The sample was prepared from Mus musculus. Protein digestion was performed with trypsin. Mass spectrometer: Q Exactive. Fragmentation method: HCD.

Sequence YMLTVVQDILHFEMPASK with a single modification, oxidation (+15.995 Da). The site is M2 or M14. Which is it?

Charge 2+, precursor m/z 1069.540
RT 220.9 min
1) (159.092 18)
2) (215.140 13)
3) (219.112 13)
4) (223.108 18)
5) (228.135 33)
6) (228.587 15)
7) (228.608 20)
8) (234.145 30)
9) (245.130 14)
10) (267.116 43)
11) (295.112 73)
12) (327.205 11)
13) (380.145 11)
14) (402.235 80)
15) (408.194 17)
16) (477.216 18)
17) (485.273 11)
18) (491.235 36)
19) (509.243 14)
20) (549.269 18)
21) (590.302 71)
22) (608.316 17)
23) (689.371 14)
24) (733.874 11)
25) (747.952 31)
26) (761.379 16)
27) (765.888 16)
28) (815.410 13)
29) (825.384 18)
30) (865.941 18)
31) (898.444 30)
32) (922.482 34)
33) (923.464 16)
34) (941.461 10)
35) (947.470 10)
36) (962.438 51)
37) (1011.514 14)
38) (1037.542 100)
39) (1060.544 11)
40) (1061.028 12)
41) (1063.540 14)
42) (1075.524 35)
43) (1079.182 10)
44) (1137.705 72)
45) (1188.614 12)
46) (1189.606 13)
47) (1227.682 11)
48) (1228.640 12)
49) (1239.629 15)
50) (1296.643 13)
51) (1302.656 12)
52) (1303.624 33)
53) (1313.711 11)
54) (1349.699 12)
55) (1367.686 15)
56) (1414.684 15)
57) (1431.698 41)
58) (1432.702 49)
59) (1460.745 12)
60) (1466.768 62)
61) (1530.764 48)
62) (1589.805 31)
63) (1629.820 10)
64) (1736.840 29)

YMLTVVQDILHFEM[Oxidation]PASK, modified at M14. Localization to M14 is in line with b2 at 295.112, y8 at 962.438 and y13 at 1530.764; localization to M2 is not.

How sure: confident, 99%
Fragment ions:
ion	m/z
y2	234.145
y4	402.235
y5	549.269
y7	825.384
y8	962.438
y9	1075.524
y10	1188.614
y11	1303.624
y12	1431.698
y13	1530.764
y13++	765.888
y14	1629.820
y14++	815.410
y15++	865.941
y16++	922.482
b2	295.112
b3	408.194
b4	509.243
b5	608.316
b9	1063.540
b11	1313.711
b12	1460.745
b13	1589.805
b14	1736.840
y5-CH4SO	485.273
y7-CH4SO	761.379
y8-CH4SO	898.444
y11-CH4SO	1239.629
y12-NH3	1414.684
y13-CH4SO	1466.768
b4-H2O	491.235
b5-H2O	590.302
b6-H2O	689.371
b11-NH3	1296.643
a2	267.116
parent-CH4SO++	1037.542
parent-H2O++	1060.544
parent-NH3++	1061.028
int LT	215.140
int VQ	228.135
int ML	245.130
int VVQ	327.205
y12 isotope	1432.702